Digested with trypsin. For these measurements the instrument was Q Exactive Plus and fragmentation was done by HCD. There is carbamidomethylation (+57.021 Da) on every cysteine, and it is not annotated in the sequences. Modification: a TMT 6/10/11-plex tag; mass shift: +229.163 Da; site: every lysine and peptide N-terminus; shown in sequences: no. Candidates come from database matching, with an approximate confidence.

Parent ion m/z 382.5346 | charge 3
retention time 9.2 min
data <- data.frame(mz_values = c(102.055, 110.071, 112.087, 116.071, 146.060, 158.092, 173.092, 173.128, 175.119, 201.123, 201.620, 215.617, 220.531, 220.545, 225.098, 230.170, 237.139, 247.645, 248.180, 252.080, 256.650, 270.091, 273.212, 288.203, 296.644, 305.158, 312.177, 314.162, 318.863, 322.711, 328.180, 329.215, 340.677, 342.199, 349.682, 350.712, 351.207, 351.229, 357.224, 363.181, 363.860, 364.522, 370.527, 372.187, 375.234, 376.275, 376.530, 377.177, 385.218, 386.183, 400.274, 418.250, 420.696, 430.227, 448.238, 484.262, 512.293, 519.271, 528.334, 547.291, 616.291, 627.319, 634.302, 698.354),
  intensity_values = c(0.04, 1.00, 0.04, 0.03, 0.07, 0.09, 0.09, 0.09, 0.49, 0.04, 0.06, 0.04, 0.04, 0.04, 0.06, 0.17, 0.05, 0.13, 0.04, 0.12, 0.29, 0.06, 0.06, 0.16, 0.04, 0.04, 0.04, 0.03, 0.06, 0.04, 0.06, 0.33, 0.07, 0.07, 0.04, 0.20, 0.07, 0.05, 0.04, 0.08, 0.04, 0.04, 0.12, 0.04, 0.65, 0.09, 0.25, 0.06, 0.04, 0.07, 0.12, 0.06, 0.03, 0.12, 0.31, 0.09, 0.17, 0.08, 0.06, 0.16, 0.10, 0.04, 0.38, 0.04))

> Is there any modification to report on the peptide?
Modified: yes (dioxidation on W1).

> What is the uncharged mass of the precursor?
(m/z − 1.00728) × 3 = 1144.582 Da.

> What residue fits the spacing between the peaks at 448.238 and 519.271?
With a residue mass of 71.037, alanine (A) matches the gap of 71.033.

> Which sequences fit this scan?
1. W(diox)ADHSLR: 0.90

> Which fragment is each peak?
110.07 = immonium H; 112.09 = immonium R-NH3; 158.09 = y1-NH3; 173.13 = internal SL-CO; 175.12 = y1; 201.12 = internal SL; 225.10 = internal HS; 230.17 = whole tag; 247.65 = y4-H2O++; 256.65 = y4++; 288.20 = y2; 305.16 = y5-H2O++; 314.16 = y5++; 340.68 = y6-H2O++; 349.68 = y6++; 357.22 = y3-H2O; 375.23 = y3; 376.53 = precursor-H2O+++; 377.18 = b4-H2O++; 386.18 = b4++; 420.70 = b5-H2O++; 448.24 = b1; 512.29 = y4; 519.27 = b2; 616.29 = b3-H2O; 627.32 = y5; 634.30 = b3; 698.35 = y6

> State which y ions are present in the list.
y1, y2, y3, y4, y5 and y6.

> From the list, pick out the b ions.
b1, b2, b3 and b4.